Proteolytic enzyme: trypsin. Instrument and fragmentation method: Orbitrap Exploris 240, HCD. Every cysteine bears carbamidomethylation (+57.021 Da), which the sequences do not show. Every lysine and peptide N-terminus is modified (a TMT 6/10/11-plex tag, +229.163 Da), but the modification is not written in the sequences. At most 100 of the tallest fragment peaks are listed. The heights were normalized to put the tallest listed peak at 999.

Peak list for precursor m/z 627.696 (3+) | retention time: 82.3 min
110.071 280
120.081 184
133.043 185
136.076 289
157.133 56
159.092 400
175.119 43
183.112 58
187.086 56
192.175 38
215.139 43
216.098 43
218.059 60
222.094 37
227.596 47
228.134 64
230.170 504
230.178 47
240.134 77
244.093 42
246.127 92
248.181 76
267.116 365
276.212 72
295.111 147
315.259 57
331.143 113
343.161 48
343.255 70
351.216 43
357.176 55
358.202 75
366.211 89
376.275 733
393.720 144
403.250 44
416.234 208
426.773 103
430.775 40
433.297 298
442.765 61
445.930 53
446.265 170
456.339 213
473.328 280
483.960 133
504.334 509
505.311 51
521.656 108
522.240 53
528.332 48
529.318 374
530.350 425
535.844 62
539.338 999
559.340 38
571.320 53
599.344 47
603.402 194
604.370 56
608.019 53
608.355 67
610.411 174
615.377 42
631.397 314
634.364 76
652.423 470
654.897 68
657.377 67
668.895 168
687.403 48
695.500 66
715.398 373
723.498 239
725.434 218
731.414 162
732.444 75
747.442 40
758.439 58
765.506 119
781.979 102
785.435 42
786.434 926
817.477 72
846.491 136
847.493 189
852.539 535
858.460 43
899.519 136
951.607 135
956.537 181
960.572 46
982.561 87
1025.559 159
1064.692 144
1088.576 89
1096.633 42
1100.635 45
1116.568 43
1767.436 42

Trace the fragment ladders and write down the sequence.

The precursor, m/z 627.696 with charge state 3+, has neutral mass 1880.066 Da.

With water plus a proton (19.018) as the starting point, the y ladder from the C-terminus reads:
y1 376.275: +357.257 = K(+229.16)
y2 539.338: +163.063 = Y
y3 652.423: +113.085 = L/I
y4 765.506: +113.083 = L/I
y6 982.561: +217.055 = possibly C(+57.02) + G (order not shown)
From the last y ion to the whole peptide (MH+): 898.51 = an unassigned stretch

b series read N-terminus first; origin at a proton (1.007):
b 416.234: +415.227 = possibly W, or A + D, or E + G, after taking off the terminal +229.16 (order not shown)
b 529.318: +113.084 = L/I
b 715.398: +186.080 = W
b 786.434: +71.036 = A
b 899.519: +113.085 = L/I
b 956.537: +57.018 = G
b 1116.568: +160.031 = C(+57.02)

Reading, N- to C-terminus: <gap 415.227>LWALGCLLYK (unresolved stretches are given as masses). L is written for L/I.

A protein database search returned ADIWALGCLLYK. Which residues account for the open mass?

Gap 415.227 -> [+229.1629]-AD (415.227)
Total: 1880.064 Da calculated, 1880.066 Da from the precursor.

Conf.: 99%
Marked peaks:
376.275: y1
539.338: y2
652.423: y3
765.506: y4
982.561: y6
416.234: b2
529.318: b3
715.398: b4
786.434: b5
899.519: b6
956.537: b7
1116.568: b8
687.403: a4
758.439: a5
1088.576: a8
331.143: internal LGC
133.043: imm C(cam)
136.076: imm Y
159.092: imm W
230.170: tag ion